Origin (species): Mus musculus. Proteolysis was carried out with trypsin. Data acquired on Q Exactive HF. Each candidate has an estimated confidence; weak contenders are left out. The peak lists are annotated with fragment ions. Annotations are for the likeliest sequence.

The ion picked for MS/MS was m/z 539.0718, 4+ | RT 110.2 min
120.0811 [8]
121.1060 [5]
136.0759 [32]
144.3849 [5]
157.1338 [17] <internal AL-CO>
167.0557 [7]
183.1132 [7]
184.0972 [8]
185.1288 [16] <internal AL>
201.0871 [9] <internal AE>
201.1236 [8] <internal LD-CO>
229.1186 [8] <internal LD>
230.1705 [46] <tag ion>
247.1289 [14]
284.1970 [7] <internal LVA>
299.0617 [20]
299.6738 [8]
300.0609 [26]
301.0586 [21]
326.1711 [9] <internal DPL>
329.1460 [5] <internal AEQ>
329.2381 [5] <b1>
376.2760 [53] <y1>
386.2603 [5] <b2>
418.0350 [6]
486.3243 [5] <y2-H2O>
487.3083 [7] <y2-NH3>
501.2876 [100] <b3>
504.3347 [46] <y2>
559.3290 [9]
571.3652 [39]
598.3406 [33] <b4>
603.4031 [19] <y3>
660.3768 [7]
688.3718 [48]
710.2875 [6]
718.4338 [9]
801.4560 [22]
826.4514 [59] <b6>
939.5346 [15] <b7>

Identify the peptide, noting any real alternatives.
[TMT6plex]-VGDPLDLVALAEQVQK[TMT6plex] (confident, 99%)

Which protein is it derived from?
Uncharacterized protein C1orf50 homolog (Q5EBG8), residues 50 to 65.

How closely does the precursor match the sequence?
The error is +3.3 ppm relative to the theoretical m/z of 539.0700.

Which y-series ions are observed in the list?
y1, y2 and y3.